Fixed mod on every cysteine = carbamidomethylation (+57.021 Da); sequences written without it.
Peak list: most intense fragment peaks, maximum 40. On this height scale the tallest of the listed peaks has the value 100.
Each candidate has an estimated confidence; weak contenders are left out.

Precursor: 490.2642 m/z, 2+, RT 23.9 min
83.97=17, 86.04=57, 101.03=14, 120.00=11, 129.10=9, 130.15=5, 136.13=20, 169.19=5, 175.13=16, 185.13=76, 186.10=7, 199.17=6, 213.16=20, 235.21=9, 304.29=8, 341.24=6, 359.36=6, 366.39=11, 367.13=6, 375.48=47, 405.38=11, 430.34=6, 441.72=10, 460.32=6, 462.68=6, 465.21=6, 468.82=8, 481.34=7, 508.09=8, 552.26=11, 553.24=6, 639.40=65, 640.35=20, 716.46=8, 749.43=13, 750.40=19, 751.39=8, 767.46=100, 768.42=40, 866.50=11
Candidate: LVQSFTER
Confidence: near certain
PTMs: none | Theoretical neutral mass: 978.5134 Da | Error: +0.4 ppm | Cleavages seen: 7 of 7 | Protein: Serine/threonine specific protein phosphatase (TGME49_304955, S8G6N7)
What each peak is:
m/z 120.00: immonium F
m/z 175.13: y1
m/z 185.13: a2
m/z 213.16: b2
m/z 304.29: y2
m/z 341.24: b3
m/z 375.48: y6-H2O^2
m/z 405.38: y3
m/z 481.34: p-H2O^2
m/z 552.26: y4
m/z 639.40: y5
m/z 640.35: y5 M+1
m/z 749.43: y6-H2O
m/z 750.40: y6-NH3
m/z 751.39: y6-NH3 M+1
m/z 767.46: y6
m/z 768.42: y6 M+1
m/z 866.50: y7

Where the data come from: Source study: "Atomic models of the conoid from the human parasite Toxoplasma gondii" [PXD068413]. The sample was obtained from Toxoplasma gondii. Protein cleavage by trypsin. Tandem mass spectra were obtained on Orbitrap Eclipse. Fragment m/z values are accurate only to about 0.5.